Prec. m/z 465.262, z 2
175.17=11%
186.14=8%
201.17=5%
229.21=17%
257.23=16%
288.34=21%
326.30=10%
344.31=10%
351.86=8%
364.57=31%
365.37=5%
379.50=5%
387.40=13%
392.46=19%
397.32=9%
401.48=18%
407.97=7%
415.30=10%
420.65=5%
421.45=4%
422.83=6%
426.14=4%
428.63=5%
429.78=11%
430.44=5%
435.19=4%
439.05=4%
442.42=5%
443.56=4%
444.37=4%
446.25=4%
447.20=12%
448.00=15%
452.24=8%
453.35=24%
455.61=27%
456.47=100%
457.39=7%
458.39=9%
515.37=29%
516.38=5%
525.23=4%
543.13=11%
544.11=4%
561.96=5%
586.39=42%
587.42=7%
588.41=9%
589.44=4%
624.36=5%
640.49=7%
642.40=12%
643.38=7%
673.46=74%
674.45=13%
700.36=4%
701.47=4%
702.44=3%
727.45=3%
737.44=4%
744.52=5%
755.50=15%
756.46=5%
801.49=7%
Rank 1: AGGASAQVLR
P(correct): 0.99
Modifications: none
Chemical formula: C38H68N14O13
Calculated monoisotopic mass: 928.5090 Da
Intensity explained: 64%
Bond coverage: 9 of 9
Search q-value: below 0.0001
From protein: 39S ribosomal protein L2, mitochondrial (A0A8W8LLJ3)
Location: 195-204
Order not fixed by the main ion series: none
Fragment annotation: 175.17 y(1); 288.34 y(2); 387.40 y(3); 515.37 y(4); 586.39 y(5); 673.46 y(6); 744.52 y(7); 801.49 y(8); 401.48 y(8)++; 429.78 y(9)++; 186.14 b(3); 257.23 b(4); 344.31 b(5); 415.30 b(6); 642.40 b(8); 755.50 b(9); 392.46 y(8)-H2O++; 326.30 b(5)-H2O; 397.32 b(6)-H2O; 525.23 b(7)-H2O; 624.36 b(8)-H2O; 737.44 b(9)-H2O; 229.21 a(4); 456.47 parent-H2O++; 516.38 y(4) isotope; 587.42 y(5) isotope; 674.45 y(6) isotope; 756.46 b(9) isotope

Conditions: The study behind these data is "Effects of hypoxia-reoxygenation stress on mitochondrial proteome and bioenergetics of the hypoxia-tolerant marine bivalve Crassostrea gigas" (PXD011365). organism=Magallana gigas. Conditions of this sample: material: gill mitochondria; extract: phosphoprotein-enriched mitochondrial proteins. The sample was digested using trypsin. Fragment masses are of low resolution, good to about 0.5 m/z.